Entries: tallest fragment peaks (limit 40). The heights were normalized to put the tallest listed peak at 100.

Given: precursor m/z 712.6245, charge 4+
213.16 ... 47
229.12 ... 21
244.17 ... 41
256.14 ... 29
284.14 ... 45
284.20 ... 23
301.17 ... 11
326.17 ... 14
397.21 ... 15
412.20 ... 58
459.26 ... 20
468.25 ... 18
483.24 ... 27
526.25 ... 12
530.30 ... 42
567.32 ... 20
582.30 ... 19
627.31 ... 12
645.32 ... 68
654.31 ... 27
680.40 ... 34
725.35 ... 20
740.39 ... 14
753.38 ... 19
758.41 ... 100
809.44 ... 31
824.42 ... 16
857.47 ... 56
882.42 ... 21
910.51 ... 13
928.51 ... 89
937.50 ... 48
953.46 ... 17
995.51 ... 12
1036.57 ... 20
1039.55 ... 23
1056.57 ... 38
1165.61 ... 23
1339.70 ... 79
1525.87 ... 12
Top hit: LVAPEGIEQVELTEPWQAVIDAGGTPK
Probability: 99%
Modifications: none; Molecular formula: C128H203N31O42; Intensity explained: 86%; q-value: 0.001; From protein: Cysteine protease YraA (yraA1, A0ABY3YVX8); Organism: Streptomyces rimosus; Termini: one end was not made by the enzyme; Residues the ladder does not order: L1-V2, P4-G6, L12-E14, P15-W16, G23-T25, P26-K27
Assigned peaks: y8 758.41; y10 928.51; y13 1339.70; y7 645.32; internal PWQ 412.20; y9 857.47; b9 937.50; b2 213.16; internal PW 284.14; y6 530.30; y2 244.17; y11 1056.57; b7 680.40; b8 809.44; internal PW-CO 256.14; internal PWQA 483.24; internal PEGIEQ 654.31; b3 284.20; y11-NH3 1039.55; b11 1165.61; internal VE 229.12; b10 1036.57; y5 459.26; b6 567.32; internal PWQAV 582.30; internal VAPE 397.21; y8-H2O 740.39; y7-H2O 627.31; internal PEGIE 526.25

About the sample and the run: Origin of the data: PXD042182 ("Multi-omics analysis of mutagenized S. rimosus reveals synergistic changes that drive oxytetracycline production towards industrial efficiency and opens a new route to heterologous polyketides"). The sample originates from Streptomyces rimosus subsp. rimosus. Recorded for this sample: material: cells. The enzyme used for digestion was trypsin. The measurements were made on Q Exactive HF. Fragment peaks have been charge-reduced to 1+ wherever their charge could be determined.